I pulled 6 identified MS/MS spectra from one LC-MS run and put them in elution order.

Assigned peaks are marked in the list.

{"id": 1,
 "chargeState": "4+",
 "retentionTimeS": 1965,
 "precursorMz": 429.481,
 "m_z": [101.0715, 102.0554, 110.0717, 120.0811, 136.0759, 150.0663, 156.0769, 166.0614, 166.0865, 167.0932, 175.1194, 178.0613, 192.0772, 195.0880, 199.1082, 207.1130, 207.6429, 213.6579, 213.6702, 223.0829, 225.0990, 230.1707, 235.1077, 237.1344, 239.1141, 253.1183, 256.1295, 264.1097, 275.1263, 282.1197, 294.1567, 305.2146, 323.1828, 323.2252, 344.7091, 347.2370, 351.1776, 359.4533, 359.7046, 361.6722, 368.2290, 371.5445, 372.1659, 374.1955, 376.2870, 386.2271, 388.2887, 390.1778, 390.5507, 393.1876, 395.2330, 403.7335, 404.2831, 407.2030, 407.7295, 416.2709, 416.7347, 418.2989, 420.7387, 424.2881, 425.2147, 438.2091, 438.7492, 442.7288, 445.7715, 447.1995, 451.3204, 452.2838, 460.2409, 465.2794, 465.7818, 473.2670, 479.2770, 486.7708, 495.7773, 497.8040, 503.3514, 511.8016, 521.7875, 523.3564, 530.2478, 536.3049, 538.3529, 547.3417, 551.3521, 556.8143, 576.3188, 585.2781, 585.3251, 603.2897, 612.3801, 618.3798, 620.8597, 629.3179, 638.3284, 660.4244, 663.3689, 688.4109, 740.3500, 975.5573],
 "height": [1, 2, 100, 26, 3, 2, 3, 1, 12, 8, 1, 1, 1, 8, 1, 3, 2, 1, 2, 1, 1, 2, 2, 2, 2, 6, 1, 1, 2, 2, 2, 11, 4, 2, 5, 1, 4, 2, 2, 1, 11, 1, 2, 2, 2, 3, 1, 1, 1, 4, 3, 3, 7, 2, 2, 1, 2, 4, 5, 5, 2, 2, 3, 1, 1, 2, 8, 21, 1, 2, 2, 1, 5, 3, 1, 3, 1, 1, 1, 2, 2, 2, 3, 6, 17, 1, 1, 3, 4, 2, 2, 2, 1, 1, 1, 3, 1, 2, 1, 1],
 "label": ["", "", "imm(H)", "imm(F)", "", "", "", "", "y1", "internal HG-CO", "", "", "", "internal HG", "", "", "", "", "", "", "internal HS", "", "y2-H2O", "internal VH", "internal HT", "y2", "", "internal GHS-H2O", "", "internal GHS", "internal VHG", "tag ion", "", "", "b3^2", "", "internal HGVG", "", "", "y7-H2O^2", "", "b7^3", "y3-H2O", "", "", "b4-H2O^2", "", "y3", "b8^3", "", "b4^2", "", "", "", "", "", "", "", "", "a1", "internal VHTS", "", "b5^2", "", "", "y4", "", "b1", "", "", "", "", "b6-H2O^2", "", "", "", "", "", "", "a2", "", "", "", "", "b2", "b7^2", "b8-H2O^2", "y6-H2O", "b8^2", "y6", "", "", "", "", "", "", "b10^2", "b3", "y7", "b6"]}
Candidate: [+304.2071]-FVHTSVHGVGHSF - 99%
Molecular formula: C73[13C]7H116N20[15N]2O20 | Backbone bonds with an ion: 12 of 12

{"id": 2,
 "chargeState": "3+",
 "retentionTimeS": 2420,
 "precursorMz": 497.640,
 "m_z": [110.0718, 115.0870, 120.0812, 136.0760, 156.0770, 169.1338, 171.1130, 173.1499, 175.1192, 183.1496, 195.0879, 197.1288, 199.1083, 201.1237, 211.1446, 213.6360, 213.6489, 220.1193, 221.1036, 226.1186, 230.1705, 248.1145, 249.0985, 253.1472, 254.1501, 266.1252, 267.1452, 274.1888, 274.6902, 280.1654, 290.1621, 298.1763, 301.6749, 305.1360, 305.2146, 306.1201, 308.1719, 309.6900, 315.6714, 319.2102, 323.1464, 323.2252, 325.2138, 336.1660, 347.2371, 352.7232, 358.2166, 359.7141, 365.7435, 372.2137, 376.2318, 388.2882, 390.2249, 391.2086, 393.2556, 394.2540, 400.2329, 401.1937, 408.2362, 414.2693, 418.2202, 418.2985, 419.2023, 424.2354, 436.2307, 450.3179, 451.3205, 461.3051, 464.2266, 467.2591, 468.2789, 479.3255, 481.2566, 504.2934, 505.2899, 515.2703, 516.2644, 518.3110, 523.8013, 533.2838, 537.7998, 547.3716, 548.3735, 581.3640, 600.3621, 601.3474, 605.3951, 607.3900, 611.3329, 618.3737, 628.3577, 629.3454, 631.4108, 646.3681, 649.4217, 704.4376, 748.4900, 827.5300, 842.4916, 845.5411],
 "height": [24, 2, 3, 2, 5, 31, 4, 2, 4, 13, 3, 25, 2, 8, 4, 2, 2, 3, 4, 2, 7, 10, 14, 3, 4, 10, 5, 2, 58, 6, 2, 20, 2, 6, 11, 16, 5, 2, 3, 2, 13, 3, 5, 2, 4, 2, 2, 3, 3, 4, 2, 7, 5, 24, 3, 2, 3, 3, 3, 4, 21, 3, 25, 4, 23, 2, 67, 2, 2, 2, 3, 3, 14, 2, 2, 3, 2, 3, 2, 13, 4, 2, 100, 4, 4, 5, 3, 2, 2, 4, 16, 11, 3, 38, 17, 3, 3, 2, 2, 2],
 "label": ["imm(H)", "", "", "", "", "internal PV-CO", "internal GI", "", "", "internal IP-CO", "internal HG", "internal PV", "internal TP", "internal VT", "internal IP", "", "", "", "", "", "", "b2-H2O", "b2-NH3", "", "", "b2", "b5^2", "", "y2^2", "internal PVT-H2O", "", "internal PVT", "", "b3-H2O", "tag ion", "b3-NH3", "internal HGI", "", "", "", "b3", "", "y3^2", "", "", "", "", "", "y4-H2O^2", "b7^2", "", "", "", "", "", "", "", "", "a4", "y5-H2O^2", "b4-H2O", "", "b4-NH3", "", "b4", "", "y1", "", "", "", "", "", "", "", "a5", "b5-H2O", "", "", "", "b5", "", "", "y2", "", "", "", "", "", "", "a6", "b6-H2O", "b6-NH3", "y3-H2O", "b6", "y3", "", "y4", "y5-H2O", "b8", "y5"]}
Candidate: QHGIPIPVTPK[+304.2071] - 99%
Molecular formula: C63[13C]7H116N16[15N]2O17 | Backbone bonds with an ion: 9 of 10

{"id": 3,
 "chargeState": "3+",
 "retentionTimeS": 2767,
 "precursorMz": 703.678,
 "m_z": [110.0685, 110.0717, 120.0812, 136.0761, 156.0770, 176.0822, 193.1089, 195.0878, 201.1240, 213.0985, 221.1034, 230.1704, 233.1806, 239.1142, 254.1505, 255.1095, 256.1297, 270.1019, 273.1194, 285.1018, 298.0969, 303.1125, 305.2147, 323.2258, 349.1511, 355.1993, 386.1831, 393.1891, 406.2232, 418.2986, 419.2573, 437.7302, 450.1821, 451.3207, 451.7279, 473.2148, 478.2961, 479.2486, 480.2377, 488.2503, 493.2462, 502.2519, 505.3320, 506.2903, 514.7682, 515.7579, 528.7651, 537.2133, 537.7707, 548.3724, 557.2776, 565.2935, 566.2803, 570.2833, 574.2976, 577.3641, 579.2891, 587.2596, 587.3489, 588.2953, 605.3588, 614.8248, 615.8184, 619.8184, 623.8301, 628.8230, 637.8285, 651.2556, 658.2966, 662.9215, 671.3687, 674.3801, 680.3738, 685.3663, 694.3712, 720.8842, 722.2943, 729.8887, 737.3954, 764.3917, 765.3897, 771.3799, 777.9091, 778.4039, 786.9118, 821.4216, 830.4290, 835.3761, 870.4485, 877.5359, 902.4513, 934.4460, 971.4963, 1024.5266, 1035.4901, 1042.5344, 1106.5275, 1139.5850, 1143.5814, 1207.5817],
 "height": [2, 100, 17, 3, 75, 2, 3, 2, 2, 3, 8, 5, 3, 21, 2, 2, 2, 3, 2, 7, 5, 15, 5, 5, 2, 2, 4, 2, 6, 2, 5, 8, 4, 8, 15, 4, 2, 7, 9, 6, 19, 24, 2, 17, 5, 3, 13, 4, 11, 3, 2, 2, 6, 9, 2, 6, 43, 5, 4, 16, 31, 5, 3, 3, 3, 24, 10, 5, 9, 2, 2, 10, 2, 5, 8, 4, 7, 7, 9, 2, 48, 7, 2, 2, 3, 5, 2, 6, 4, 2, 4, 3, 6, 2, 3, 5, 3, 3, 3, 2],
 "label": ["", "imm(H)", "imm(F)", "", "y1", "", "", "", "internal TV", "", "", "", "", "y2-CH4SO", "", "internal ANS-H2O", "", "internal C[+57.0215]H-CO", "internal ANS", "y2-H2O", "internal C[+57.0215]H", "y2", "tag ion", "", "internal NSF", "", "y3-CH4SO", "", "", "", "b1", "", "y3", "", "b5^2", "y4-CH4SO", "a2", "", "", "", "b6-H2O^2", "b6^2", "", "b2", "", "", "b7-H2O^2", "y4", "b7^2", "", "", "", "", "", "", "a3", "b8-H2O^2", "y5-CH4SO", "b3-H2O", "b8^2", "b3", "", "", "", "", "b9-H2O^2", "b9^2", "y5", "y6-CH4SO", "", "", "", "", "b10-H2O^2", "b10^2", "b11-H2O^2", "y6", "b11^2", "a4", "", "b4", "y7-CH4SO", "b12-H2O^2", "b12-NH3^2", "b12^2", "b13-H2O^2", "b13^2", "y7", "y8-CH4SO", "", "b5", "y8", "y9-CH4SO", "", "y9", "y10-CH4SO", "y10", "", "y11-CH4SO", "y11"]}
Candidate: [+304.2071]-NSVC[+57.0215]HTATVIANSFM[+15.9949]H - 99%
Molecular formula: C83[13C]7H142N24[15N]2O28S2 | Backbone bonds with an ion: 15 of 15

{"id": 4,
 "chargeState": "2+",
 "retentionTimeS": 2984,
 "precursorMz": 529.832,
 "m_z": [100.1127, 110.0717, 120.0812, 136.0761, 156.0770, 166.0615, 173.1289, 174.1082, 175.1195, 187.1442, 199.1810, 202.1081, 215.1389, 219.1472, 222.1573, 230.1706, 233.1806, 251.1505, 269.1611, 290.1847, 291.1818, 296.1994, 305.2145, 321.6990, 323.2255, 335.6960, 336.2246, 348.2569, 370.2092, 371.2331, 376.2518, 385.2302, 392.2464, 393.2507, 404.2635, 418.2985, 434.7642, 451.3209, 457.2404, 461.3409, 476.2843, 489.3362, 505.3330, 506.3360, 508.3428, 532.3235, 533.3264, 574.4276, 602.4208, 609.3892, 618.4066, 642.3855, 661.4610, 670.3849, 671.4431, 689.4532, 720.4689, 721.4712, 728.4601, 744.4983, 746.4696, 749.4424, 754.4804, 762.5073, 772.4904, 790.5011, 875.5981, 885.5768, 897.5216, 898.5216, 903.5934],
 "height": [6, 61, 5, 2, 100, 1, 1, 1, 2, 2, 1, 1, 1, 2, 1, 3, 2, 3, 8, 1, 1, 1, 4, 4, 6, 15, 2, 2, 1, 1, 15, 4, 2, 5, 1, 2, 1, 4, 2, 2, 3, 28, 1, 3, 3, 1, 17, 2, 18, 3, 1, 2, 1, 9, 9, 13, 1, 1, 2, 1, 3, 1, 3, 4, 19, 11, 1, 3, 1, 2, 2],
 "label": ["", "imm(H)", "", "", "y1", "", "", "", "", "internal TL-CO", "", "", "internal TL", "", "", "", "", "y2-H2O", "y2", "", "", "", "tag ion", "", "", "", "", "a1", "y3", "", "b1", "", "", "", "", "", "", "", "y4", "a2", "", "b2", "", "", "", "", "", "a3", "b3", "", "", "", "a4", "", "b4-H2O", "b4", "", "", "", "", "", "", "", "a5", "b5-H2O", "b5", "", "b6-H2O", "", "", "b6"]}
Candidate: [+304.2071]-ALLSTLH - 99%
Molecular formula: C42[13C]7H84N10[15N]2O13 | Backbone bonds with an ion: 6 of 6

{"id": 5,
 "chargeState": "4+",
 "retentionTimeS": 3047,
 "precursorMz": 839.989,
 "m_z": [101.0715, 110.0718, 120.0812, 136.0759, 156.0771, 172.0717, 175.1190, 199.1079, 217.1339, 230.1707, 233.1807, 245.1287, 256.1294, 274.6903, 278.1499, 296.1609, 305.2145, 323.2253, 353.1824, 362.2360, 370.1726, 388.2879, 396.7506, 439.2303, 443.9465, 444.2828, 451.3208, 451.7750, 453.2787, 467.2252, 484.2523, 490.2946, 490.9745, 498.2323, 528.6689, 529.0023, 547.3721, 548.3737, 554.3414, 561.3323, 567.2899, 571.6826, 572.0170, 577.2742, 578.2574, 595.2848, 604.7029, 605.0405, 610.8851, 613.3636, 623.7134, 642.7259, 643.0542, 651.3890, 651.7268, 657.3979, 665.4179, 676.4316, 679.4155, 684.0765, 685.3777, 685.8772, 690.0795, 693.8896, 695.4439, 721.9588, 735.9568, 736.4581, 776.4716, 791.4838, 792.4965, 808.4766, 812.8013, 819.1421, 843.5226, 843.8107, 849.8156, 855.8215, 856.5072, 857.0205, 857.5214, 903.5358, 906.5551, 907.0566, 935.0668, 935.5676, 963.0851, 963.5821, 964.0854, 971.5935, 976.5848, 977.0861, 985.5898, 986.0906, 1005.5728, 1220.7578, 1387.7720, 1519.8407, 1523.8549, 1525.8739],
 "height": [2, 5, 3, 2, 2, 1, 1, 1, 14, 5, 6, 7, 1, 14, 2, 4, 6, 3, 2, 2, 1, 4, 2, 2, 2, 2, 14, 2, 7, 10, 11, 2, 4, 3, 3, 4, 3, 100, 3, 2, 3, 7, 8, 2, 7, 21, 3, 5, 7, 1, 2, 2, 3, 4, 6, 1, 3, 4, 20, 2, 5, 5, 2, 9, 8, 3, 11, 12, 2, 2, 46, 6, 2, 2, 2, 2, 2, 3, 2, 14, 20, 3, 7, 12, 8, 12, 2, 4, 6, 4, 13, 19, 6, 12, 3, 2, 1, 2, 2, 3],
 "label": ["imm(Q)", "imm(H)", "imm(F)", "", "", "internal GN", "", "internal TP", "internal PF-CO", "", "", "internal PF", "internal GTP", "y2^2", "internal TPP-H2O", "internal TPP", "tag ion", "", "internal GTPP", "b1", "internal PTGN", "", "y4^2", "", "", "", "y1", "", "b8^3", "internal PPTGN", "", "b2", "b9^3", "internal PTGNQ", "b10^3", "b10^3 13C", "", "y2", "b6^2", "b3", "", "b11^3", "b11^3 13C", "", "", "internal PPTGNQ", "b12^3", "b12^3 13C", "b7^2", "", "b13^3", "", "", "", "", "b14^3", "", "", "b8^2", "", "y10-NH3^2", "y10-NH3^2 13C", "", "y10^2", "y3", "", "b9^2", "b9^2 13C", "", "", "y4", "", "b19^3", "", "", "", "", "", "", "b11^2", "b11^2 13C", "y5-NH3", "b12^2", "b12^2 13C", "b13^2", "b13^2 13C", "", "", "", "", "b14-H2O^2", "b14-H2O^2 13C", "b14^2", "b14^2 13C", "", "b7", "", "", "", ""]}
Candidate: [+304.2071]-GQAGGK[+304.2071]LHIIEVGTPPTGNQPFPK[+304.2071] picked at isotope +1 - 98%
Molecular formula: C134[13C]21H250N34[15N]6O41 | Backbone bonds with an ion: 17 of 23

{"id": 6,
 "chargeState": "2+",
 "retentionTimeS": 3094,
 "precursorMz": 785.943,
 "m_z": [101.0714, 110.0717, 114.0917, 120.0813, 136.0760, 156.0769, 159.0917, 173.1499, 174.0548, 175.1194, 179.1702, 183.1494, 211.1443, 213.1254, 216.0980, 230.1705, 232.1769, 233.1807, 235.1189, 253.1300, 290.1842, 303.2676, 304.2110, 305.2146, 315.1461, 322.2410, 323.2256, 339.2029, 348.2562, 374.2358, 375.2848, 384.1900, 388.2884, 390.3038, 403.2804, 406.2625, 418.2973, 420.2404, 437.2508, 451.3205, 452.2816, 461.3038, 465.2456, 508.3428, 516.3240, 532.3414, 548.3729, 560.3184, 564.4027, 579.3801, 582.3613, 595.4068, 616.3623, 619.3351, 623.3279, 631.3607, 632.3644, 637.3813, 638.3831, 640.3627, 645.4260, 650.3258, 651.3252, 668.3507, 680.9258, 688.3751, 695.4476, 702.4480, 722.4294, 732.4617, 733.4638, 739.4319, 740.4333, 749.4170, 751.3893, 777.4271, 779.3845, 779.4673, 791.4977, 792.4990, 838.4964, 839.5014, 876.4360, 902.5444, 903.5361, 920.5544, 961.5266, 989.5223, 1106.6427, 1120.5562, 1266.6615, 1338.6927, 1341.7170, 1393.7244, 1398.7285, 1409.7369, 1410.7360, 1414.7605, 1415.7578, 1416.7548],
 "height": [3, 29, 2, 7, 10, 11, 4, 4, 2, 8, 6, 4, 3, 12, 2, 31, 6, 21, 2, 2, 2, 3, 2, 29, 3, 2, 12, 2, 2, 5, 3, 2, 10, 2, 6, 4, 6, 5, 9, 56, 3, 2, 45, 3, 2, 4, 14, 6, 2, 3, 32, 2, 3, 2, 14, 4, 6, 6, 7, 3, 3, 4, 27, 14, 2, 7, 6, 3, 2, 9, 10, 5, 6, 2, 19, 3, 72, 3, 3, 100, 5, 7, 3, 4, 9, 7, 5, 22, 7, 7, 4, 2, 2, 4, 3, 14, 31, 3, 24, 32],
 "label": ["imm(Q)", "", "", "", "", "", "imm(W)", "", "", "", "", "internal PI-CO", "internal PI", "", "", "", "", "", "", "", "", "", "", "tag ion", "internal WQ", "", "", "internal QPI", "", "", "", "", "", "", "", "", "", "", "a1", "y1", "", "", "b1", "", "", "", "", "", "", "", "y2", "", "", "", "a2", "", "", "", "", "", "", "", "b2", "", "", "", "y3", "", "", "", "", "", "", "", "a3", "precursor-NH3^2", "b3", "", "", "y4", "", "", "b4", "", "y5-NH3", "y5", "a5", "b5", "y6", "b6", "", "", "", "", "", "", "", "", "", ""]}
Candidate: [+304.2071]-C[+57.0215]WQPIMK[+304.2071] - 99%
Molecular formula: C59[13C]14H117N13[15N]4O16S2 | Backbone bonds with an ion: 6 of 6

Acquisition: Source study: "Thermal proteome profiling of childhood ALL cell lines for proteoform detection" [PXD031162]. Sample species: Homo sapiens. The sample: material: cells; health: childhood B cell precursor acute lymphoblastic leukemia; extract: soluble protein after heat treatment; fraction: 55. The digesting enzyme was trypsin. Recorded with HCD fragmentation (instrument: Q Exactive HF).